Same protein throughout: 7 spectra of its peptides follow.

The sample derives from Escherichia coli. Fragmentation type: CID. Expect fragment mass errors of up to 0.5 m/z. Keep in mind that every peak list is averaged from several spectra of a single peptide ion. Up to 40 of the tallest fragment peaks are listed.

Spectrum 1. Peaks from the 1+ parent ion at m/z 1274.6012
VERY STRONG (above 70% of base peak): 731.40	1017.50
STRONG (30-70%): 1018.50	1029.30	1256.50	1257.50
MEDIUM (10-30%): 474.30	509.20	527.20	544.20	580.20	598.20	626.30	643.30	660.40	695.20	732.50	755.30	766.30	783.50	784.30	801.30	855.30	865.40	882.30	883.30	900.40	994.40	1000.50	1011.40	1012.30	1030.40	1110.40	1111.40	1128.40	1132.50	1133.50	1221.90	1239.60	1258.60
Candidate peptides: {"AADNGDAWVEVK": "99%"}
Interpreted peaks: 474.30 y4 | 544.20 b6 | 643.30 y5-NH3 | 660.40 y5 | 731.40 y6 | 732.50 y6 13C | 801.30 b8 | 882.30 b9-H2O | 900.40 b9 | 1000.50 y9-NH3 | 1011.40 b10-H2O | 1017.50 y9 | 1018.50 y9 13C | 1029.30 b10 | 1030.40 b10 13C | 1110.40 b11-H2O | 1128.40 b11 | 1132.50 y10 | 1133.50 y10 13C | 1256.50 prec-H2O | 1257.50 prec-NH3

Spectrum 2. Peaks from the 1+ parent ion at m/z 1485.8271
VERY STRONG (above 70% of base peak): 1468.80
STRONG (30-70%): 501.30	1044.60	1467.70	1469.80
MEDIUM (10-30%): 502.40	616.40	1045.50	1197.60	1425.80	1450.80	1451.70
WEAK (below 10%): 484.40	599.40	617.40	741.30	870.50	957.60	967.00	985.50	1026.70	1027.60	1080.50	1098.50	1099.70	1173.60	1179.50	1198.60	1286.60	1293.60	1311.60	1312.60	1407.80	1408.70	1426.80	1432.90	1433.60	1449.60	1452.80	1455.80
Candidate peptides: {"AKLESLVEDLVNR": "99%"}
Interpreted peaks: 501.30 y4 | 502.40 y4 13C | 616.40 y5 | 617.40 y5 13C | 1044.60 y9 | 1045.50 y9 13C | 1173.60 y10 | 1197.60 b11 | 1198.60 b11 13C | 1286.60 y11 | 1311.60 b12 | 1312.60 b12 13C | 1467.70 prec-H2O | 1468.80 prec-NH3

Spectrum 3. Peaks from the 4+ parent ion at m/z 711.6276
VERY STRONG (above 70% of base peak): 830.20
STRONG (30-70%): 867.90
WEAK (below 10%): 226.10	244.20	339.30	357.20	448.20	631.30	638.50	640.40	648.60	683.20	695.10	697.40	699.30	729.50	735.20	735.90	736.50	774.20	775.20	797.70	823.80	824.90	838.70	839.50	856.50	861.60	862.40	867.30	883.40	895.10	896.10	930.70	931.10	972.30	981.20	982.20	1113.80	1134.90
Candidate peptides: {"DKLPADDKTAIESALTALETALKGEDK": "99%"}
Interpreted peaks: 226.10 b2-H2O | 339.30 b3-H2O | 357.20 b3 | 640.40 b6 | 695.10 y13++ | 830.20 y24+++ | 838.70 y16++ | 861.60 y8 | 862.40 y8 13C | 867.90 y25+++ | 895.10 y17++ | 930.70 y18++ | 981.20 y19++

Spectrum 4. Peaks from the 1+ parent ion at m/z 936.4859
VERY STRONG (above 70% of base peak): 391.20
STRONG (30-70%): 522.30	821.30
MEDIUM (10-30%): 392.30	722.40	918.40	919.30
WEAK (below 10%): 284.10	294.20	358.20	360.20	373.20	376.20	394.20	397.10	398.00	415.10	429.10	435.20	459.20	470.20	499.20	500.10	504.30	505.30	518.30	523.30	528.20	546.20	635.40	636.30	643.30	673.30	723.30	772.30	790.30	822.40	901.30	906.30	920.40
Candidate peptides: {"DVSIMPFK": "99%"}
Interpreted peaks: 373.20 y3-H2O | 391.20 y3 | 392.30 y3 13C | 397.10 b4-H2O | 398.00 b4-H2O 13C | 522.30 y4 | 523.30 y4 13C | 528.20 b5-H2O | 546.20 b5 | 635.40 y5 | 636.30 y5 13C | 722.40 y6 | 723.30 y6 13C | 821.30 y7 | 822.40 y7 13C | 918.40 prec-H2O

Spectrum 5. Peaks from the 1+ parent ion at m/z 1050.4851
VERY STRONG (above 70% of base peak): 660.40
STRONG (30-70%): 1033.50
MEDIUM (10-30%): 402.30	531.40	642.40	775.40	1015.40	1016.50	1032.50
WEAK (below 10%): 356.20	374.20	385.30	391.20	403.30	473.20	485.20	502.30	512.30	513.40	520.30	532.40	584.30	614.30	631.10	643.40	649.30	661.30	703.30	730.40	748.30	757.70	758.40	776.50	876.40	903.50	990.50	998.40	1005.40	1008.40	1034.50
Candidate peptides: {"FQDEEVQR": "99%"}
Interpreted peaks: 402.30 y3 | 403.30 y3 13C | 531.40 y4 | 532.40 y4 13C | 642.40 y5-H2O | 643.40 y5-H2O 13C | 649.30 b5 | 660.40 y5 | 661.30 y5 13C | 775.40 y6 | 776.50 y6 13C | 1032.50 prec-H2O | 1033.50 prec-NH3

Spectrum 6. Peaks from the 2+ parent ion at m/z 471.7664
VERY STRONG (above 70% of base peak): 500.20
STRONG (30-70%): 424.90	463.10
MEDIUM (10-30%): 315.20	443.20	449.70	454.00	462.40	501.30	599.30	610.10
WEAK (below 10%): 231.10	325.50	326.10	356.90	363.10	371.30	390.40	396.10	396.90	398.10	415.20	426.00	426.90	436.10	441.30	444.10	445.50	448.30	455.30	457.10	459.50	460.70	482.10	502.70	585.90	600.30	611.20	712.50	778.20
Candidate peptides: {"ETLVGQPAK": "99%"}
Interpreted peaks: 231.10 b2 | 315.20 y3 | 326.10 b3-H2O | 415.20 a4 | 443.20 y4 or b4 | 463.10 prec-H2O++ | 500.20 y5 | 501.30 y5 13C | 599.30 y6 | 712.50 y7

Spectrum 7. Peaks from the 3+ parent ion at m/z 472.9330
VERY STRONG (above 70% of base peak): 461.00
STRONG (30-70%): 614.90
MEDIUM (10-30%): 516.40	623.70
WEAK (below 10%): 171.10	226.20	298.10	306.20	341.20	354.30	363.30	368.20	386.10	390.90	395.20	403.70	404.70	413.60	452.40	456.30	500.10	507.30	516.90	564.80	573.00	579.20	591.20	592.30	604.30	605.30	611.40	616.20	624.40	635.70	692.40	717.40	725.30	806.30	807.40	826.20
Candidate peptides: {"AVTNPQNTLFAIK": "99%"}
Interpreted peaks: 171.10 b2 | 306.20 b6++ | 386.10 b4 | 403.70 y7++ | 413.60 b8++ | 461.00 b9-H2O++ | 516.40 y9++ | 579.20 b11++ | 591.20 y5 | 592.30 y5 13C | 614.90 y11-H2O++ | 623.70 y11++ | 635.70 b12++ | 692.40 y6 | 725.30 b7 | 806.30 y7 | 807.40 y7 13C | 826.20 b8

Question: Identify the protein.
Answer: Chaperone protein DnaK (dnaK, P0A6Y8).

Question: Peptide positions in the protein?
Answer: ETLVGQPAK (47-55), AVTNPQNTLFAIK (58-70), FQDEEVQR (77-84), DVSIMPFK (85-92), AADNGDAWVEVK (95-106), AKLESLVEDLVNR (303-315), DKLPADDKTAIESALTALETALKGEDK (555-581).

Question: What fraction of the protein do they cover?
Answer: The coverage comes to 90 of 638 residues, or 14%.